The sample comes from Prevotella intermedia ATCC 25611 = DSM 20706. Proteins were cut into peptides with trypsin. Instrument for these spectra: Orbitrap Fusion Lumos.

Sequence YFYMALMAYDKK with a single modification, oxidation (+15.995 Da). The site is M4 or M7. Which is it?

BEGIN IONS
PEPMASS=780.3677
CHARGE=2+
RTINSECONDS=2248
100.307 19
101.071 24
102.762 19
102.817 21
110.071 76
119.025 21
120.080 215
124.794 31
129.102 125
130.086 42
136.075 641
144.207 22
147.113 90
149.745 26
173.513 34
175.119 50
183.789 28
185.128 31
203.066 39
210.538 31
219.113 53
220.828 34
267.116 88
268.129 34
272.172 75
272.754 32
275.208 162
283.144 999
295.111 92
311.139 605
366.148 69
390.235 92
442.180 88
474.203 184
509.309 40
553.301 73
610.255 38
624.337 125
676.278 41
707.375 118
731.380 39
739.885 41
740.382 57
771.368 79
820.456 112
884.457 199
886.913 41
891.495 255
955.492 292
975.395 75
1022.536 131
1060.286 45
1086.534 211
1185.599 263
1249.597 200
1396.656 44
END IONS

Evidence: b5 at 676.278, y7 at 884.457 and y8 at 955.492. Fits M7. Does not fit M4. The modified site is M7, giving YFYMALM[+15.9949]AYDKK.

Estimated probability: 0.99
Peak assignments: 283.144: a2 | 136.075: Imm-Y | 311.139: b2 | 955.492: y8 | 1185.599: y10-64 | 891.495: y8-64 | 120.080: Imm-F | 1086.534: y9 | 1249.597: y10 | 884.457: y7 | 474.203: b3 | 275.208: y2 | 1022.536: y9-64 | 624.337: y5 | 129.102: y1-18 | 707.375: y6-64 | 820.456: y7-64 | 295.111: internal YM | 390.235: y3 | 147.113: y1 | 267.116: internal YM-28 | 442.180: internal FYM | 771.368: y6 | 553.301: y4 | 366.148: internal YMA | 1396.656: y11 | 130.086: y1-17 | 676.278: b5 | 185.128: internal AL